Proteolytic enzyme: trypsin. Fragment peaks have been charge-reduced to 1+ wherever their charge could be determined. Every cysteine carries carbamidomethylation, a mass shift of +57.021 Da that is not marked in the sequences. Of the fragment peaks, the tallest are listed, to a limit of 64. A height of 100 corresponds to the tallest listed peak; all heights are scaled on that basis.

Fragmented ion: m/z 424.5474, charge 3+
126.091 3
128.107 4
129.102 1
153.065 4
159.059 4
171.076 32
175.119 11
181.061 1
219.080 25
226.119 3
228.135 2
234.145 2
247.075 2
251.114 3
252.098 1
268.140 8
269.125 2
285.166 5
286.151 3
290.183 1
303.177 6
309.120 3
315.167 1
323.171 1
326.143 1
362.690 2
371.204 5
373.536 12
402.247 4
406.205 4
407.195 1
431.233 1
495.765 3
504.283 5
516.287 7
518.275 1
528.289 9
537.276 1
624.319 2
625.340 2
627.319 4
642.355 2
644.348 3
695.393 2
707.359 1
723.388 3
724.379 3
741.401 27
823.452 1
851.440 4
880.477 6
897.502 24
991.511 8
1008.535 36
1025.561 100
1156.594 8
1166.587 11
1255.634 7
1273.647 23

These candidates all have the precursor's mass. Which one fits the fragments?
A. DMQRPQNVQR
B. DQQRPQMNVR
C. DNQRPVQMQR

Choice A (DMQRPQNVQR). Matched b and y ion counts: 11 for A, 2 for B and 3 for C.

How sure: 99%
Marked peaks: 175.119: y1 | 219.080: a2 | 226.119: int PQ | 228.135: int VQ | 247.075: b2 | 285.166: y2-H2O | 286.151: y2-NH3 | 303.177: y2 | 362.690: y6-NH3++ | 371.204: y6++ | 402.247: y3 | 516.287: y4 | 627.319: y5-NH3 | 644.348: y5 | 724.379: y6-NH3 | 741.401: y6 | 880.477: y7-NH3 | 897.502: y7 | 1008.535: y8-NH3 | 1025.561: y8 | 1156.594: y9